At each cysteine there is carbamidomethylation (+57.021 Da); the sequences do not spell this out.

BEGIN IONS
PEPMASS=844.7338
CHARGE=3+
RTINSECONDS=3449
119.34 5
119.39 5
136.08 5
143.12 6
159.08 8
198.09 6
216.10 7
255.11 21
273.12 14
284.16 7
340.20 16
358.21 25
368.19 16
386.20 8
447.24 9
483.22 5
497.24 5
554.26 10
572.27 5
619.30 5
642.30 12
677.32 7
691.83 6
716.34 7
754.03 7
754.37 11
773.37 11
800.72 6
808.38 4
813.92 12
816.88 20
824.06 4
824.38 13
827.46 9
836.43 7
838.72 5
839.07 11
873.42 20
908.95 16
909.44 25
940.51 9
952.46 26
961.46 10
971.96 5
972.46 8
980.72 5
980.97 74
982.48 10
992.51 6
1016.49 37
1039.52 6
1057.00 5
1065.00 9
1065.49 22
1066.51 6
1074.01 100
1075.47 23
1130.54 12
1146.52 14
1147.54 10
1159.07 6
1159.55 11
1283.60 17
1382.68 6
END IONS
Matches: {"GGTGLN[Deamidated]AGSALSYVHANHFTEAGGSR": "99%"}
Elemental formula: C107H162N34O38
Theoretical neutral mass: 2531.1789 Da
Intensity explained: 74%
Neutral mass: 2531.180 Da
Order taken from the database: G1-T3, T20-R26
Peak labels:
ion	m/z
y21++	1074.01
y19++	980.97
y20++	1016.49
y18++	952.46
a5	358.21
y10	1075.47
y21-NH3++	1065.49
b4-H2O	255.11
y15++	816.88
y16++	873.42
y12	1283.60
b5-H2O	368.19
y17++	908.95
y11	1146.52
b4	273.12
y8	824.38
y12++	642.30
y22++	1130.54
precursor-NH3+++	839.07
y14++	773.37
b7-H2O	554.26
y9	961.46
y21-H2O++	1065.00
b5	386.20
y19-NH3++	972.46
int GT	159.08
y7	677.32
b3	216.10
y23++	1159.07
y13	1382.68
b3-H2O	198.09
y13++	691.83
precursor-H2O+++	838.72
b6-H2O	483.22
Imm-Y	136.08
b7	572.27
y19-H2O++	971.96
y15-NH3++	808.38

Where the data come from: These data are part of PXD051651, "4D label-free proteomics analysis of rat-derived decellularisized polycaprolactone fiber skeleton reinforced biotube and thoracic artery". The material is from Rattus norvegicus. The study profiles the proteins in two decellularized rat-derived scaffolds to judge their capacity to induce vascular regeneration as vascular grafts. It compares a decellularized polycaprolactone fiber skeleton reinforced biotube with decellularized thoracic artery using label-free proteomics. Conditions of this sample: material: decellularized polycaprolactone fiber reinforced biotube. For digestion, trypsin was used. Which instrument and fragmentation? Orbitrap Fusion and HCD.